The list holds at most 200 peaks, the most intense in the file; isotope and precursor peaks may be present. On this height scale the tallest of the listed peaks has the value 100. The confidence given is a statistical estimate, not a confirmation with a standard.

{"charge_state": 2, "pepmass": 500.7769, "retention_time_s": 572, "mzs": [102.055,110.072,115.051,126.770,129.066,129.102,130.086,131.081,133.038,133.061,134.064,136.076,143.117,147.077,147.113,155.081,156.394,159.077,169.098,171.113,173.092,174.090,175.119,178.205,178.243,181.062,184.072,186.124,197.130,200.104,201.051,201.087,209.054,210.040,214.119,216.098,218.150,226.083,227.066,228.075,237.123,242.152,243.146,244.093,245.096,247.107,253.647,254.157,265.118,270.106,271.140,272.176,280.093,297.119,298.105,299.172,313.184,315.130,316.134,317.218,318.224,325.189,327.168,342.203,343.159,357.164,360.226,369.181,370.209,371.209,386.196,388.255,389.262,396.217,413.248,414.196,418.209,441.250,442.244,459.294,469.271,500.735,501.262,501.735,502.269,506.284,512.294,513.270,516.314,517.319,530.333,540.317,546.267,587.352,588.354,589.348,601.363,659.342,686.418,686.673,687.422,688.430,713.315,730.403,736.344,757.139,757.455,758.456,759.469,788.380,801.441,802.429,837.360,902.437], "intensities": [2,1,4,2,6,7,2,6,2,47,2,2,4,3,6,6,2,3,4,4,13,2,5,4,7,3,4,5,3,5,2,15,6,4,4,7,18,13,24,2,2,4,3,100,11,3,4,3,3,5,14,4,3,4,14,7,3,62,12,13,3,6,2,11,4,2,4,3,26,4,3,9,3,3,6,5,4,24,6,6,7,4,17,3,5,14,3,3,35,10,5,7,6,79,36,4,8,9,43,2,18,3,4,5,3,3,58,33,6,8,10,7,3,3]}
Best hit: DQAVAGAVAAK, probability 98%
Modified residues: none; Monoisotopic mass: 999.5349 Da; Error: +4.3 ppm; Cleavages seen: 8 of 10; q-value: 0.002; Protein: Uncharacterized protein (I4F81_004211, A0ACC3BUN5); Residues the ladder does not order: D1-Q2, V8-A9
Fragment ions: 244.09 = b2, 587.35 = y7, 315.13 = b3, 757.46 = y9, 686.42 = y8, 588.35 = y7 iso1, 516.31 = y6, 758.46 = y9 iso1, 370.21 = internal-QAVA, 227.07 = b2-NH3, 218.15 = y2, 687.42 = y8 iso1, 298.11 = b3-NH3, 226.08 = b2-H2O, 316.13 = b3 iso1, 245.10 = b2 iso1, 517.32 = y6 iso1, 388.26 = y4, 129.10 = y1-H2O, 299.17 = internal-QAV, 216.10 = a2, 147.11 = y1, 459.29 = y5, 129.07 = internal-AG, 414.20 = b4, 200.10 = internal-QA, 171.11 = internal-AV, 371.21 = internal-QAVA iso1, 297.12 = b3-H2O, 143.12 = internal-AV-CO, 242.15 = internal-AVA, 389.26 = y4 iso1, 688.43 = y8 iso2, 313.18 = internal-AVAA, 130.09 = y1-NH3

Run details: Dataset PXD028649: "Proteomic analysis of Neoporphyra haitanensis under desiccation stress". Source organism: Pyropia haitanensis. Proteolysis was carried out with trypsin. Precursors were fragmented using HCD; instrument: Orbitrap Fusion Lumos.